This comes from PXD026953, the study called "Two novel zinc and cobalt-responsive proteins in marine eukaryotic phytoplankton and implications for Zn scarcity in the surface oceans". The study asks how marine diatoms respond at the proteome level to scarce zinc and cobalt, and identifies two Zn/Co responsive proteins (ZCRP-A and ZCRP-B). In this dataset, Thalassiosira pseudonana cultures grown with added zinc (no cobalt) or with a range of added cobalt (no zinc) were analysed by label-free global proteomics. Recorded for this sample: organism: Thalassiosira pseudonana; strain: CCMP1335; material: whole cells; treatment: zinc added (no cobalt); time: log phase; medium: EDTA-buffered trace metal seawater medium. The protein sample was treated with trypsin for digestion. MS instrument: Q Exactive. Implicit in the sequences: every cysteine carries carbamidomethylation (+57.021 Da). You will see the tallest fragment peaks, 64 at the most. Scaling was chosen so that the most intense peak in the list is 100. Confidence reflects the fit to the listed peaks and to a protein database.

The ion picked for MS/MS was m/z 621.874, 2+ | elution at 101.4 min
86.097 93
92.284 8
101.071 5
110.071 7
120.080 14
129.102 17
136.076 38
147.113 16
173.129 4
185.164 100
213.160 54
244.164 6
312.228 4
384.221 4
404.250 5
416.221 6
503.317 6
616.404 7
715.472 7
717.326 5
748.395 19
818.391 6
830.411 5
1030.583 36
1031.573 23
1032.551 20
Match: VLGNGSVIVASVK - confident
Molecular formula: C55H99N15O17
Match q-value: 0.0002
Assigned peaks:
86.097 93 immonium L/I
92.284 8 unassigned
101.071 5 unassigned
110.071 7 unassigned
120.080 14 unassigned
129.102 17 y1-H2O
136.076 38 unassigned
147.113 16 y1
173.129 4 unassigned
185.164 100 a2
213.160 54 b2
244.164 6 unassigned
312.228 4 int VIV
384.221 4 b4
404.250 5 y4
416.221 6 unassigned
503.317 6 y5
616.404 7 y6
715.472 7 y7
717.326 5 unassigned
748.395 19 unassigned
818.391 6 unassigned
830.411 5 unassigned
1030.583 36 y11
1031.573 23 unassigned
1032.551 20 unassigned